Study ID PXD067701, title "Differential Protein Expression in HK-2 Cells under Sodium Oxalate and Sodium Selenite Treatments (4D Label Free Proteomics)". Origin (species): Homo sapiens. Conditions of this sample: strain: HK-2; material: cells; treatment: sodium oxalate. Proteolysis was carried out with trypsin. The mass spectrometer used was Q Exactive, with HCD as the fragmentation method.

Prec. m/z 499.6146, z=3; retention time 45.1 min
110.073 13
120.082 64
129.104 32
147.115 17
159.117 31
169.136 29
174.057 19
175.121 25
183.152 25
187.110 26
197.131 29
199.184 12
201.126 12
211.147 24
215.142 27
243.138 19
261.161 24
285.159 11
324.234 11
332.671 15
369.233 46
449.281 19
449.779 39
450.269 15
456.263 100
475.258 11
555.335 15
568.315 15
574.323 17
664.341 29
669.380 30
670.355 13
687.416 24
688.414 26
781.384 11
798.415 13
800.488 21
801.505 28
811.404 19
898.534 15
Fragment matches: y1 +R = 175.121 | y3 +PP = 369.233 | y4 +S = 456.263 | y5 +V = 555.335 | y6 +N = 669.380 | y7 +E = 798.415 | b3 +QGV = 285.159 | y7-NH3 = 781.384 | b6-H2O = 568.315
First choice: QGVVTTLENVSPPR (probable, 90%)
Calculated mass: 1495.7995 Da | Bonds covered: 7 of 13 | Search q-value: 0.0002 | From protein: Fibronectin (FN1, P02751) | Measured neutral mass: 1495.822 Da